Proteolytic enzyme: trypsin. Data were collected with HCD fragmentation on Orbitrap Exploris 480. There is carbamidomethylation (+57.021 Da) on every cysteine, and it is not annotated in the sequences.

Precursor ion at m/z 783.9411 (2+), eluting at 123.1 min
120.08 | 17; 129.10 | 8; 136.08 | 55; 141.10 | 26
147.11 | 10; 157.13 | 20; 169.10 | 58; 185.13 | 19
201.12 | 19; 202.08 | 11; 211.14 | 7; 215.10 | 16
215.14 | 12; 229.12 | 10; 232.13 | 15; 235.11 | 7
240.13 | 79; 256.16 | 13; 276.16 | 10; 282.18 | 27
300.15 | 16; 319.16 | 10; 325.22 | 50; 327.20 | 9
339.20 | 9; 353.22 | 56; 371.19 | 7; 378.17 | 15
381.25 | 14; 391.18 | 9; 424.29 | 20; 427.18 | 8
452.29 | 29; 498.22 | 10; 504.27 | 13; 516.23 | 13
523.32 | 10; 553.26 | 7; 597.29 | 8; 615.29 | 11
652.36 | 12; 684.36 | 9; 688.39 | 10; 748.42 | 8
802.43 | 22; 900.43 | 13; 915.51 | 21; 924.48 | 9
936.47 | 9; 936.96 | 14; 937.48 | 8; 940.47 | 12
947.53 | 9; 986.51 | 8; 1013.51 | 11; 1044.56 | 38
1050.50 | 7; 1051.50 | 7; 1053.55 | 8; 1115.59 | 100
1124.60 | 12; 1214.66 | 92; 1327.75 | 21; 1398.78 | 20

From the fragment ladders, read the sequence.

The precursor, m/z 783.9411 with charge state 2+, has neutral mass 1565.868 Da.

y series, C-terminal end first, starting from the mass of water plus a proton (19.018):
y1 147.11: +128.09 = K
y2 276.16: +129.05 = E
y3 391.18: +115.02 = D
y4 504.27: +113.09 = L/I
y6 688.39: +184.12 = a gap that could be A + L/I
y7 802.43: +114.04 = N
y8 915.51: +113.08 = L/I
y9 1044.56: +129.05 = E
y10 1115.59: +71.03 = A
y11 1214.66: +99.07 = V
y12 1327.75: +113.09 = L/I
y13 1398.78: +71.03 = A
Beyond the last y ion, up to the whole peptide (MH+): 168.09 = a gap that could be A + P

b series from the N-terminal end, starting value H+ (1.007):
b2 169.10: +168.09 = a gap that could be A + P
b3 240.13: +71.03 = A
b4 353.22: +113.09 = L/I
b5 452.29: +99.07 = V
b6 523.32: +71.03 = A
b7 652.36: +129.04 = E

The steps fix <gap 168.09>ALVAELN<gap 184.12>LDEK, where a mass stands for residues that they leave open. Any L could be I.

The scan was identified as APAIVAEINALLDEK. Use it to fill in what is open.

168.09 = AP (calculated 168.090)
184.12 = AL (calculated 184.121)
The whole peptide comes to 1565.866 Da, against 1565.868 measured.

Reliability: 0.99
Assigned peaks:
147.11 → y1
276.16 → y2
391.18 → y3
504.27 → y4
688.39 → y6
802.43 → y7
915.51 → y8
1044.56 → y9
1115.59 → y10
1214.66 → y11
1327.75 → y12
1398.78 → y13
748.42 → y14++
169.10 → b2
240.13 → b3
353.22 → b4
452.29 → b5
523.32 → b6
652.36 → b7
129.10 → y1-H2O
141.10 → a2
325.22 → a4
424.29 → a5
157.13 → int. AI-CO
185.13 → int. AI
282.18 → int. PAI
300.15 → int. VAE
381.25 → int. PAIV
Probably co-isolated: EVTDAVVDAIYASNV, charge 2, m/z 783.39; its peaks: b2 229.12, y2 232.13, y3 319.16, b5 516.23, y5 553.26, b6 615.29, b9 900.43, b10 1013.51